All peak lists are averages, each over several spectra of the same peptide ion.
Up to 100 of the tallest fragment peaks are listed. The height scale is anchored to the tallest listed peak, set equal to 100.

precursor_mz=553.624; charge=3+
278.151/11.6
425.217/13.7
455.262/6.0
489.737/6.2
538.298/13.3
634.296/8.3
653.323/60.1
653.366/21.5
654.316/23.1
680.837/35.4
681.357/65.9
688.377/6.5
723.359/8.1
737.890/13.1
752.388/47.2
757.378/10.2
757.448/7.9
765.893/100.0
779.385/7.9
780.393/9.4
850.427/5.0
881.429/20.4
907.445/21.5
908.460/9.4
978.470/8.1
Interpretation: GAGIRPEPEVDLFMK, 0.99
Modifications: none
Elemental formula: C74H119N19O22S
Calculated mass: 1657.8498 Da
Bond coverage: 10 of 14
Explained peaks:
278.151,y2
425.217,y3
538.298,y4
653.323,y5
752.388,y6
881.429,y7
978.470,y8
489.737,y8 2+
680.837,y11 2+
765.893,y13 2+
455.262,b5
681.357,b7
907.445,b9
757.378,y13-NH3 2+
653.366,a7
654.316,y5 isotope
908.460,b9 isotope

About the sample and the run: The specimen is from Zea mays. The peptide ions were fragmented by CID.